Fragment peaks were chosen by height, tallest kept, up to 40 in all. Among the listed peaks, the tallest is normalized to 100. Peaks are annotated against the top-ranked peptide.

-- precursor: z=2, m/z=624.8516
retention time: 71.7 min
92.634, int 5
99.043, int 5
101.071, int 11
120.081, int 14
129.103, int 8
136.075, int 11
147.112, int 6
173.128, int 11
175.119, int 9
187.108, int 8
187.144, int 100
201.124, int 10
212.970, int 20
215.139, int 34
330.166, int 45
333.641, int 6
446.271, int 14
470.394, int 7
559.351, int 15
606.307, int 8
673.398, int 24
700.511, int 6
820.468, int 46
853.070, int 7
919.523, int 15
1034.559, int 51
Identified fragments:
- 187.144: a2+
- 1034.559: y9+
- 820.468: y7+
- 330.166: b3+
- 215.139: b2+
- 673.398: y6+
- 919.523: y8+
- 559.351: y5+
- 120.081: immonium F
- 446.271: y4+
- 173.128: internal TV-CO
- 201.124: internal TV
- 175.119: y1+
Plausible peptides:
1. TLDVFNITVAR (99%)
PTMs: none
Formula: C56H93N15O17
Theoretical neutral mass: 1247.6874 Da
Precursor mass error: +1.0 ppm
Explained intensity: 78%
Order not fixed by the main ion series: T1-L2, T8-A10

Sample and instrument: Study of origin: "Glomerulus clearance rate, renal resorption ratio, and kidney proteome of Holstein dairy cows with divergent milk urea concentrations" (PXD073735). The biological material was derived from Bos taurus. Experimental condition: strain: German Holstein; material: kidney cortex and medulla; medium: total mixed ration, 15% crude protein. Proteins were proteolysed with trypsin. The spectra were recorded on Q Exactive HF.